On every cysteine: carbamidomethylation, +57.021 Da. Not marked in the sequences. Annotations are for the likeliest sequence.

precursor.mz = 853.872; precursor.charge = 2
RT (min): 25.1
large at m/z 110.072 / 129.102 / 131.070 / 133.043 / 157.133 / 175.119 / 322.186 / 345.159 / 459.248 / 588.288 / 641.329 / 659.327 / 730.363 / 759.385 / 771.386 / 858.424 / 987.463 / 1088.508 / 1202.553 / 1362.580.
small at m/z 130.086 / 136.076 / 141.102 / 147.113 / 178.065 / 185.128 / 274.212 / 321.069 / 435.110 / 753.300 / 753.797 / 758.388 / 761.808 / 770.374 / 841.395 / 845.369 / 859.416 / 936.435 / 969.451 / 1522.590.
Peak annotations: 175.119 [y1+] | 322.186 [y2+] | 459.248 [y3+] | 588.288 [y4+] | 659.327 [y5+] | 730.363 [y6+] | 858.424 [y7+] | 987.463 [y8+] | 1088.508 [y9+] | 1202.553 [y10+] | 1362.580 [y11+] | 761.808 [y12++] | 185.128 [b2+] | 345.159 [b3+] | 841.395 [y7-NH3+] | 969.451 [y8-H2O+] | 753.300 [y12-NH3++] | 157.133 [a2+] | 321.069 [internal CC] | 435.110 [internal CCN] | 110.072 [imm(H)] | 133.043 [imm(C(cam))] | 753.797 [y12-NH3++ 13C]
Best candidate: ALCCNTEQAAEHFR
Match probability: 99%
Elemental formula: C69H107N23O24S2
Theoretical neutral mass: 1705.7301 Da
Share of listed intensity explained: 67%
Cleavages seen: 12 of 13
From protein: Pogo transposable element with ZNF domain (POGZ, Q7Z3K3)
Position in protein: 984-997
Species: Homo sapiens
Order taken from the database: A1-L2

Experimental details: The sample is from Homo sapiens. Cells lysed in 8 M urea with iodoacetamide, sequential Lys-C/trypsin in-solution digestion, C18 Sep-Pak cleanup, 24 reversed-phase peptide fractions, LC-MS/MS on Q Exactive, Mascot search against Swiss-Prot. The sample: run type: fraction series; strain: MHCC97H; material: cells; health: hepatocellular carcinoma; method: Q Exactive, data-dependent LC-MS/MS. The spectra were recorded with HCD fragmentation.